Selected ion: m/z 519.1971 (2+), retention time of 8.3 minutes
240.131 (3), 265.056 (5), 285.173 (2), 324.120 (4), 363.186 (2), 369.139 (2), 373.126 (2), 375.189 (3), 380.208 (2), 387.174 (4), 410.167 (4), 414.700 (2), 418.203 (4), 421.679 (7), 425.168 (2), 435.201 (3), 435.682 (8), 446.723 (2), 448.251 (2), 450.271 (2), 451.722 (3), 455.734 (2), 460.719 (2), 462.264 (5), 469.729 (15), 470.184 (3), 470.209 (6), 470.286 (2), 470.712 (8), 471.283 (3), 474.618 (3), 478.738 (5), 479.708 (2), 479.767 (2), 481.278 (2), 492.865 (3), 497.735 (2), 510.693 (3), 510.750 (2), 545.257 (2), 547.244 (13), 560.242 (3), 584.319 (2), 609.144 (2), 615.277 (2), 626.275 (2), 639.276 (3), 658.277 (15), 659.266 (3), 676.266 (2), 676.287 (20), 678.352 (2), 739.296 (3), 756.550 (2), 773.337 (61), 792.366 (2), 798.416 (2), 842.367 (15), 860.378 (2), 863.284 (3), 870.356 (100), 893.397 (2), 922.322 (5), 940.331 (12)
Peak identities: 418.203 is y3 +QDR, 547.244 is y4 +E, 676.287 is y5 +E, 773.337 is y6 +P, 387.174 is y6++, 940.331 is y7 +S[Phospho], 265.056 is b2 +PS[Phospho], 863.284 is b7, 658.277 is y5-H2O, 659.266 is y5-NH3, 842.367 is y7-H3PO4, 922.322 is y7-H2O, 421.679 is y7-H3PO4++, 470.209 is parent-H3PO4++
Likeliest peptide: PS[Phospho]PEEQDR
Conf.: high
Modified residues: phosphorylation on S2 | Formula: C38H61N12O20P | Calculated monoisotopic mass: 1036.3863 Da | Precursor error: -6.4 ppm | Share of listed intensity explained: 41% | Bonds covered: 6 of 7 | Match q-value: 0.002 | Source protein: Golgi integral membrane protein 4 (GOLIM4, O00461) | Protein positions: 363-370 | Protein's organism: Homo sapiens | Precursor neutral mass: 1036.380 Da | Peptide ends: one end was not made by the enzyme

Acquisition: The sample was prepared from Homo sapiens. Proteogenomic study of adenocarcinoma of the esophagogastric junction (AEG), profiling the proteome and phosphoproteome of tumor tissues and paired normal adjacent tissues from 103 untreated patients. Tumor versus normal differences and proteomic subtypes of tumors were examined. The peptides result from digestion with trypsin. Spectrometer: autoflex.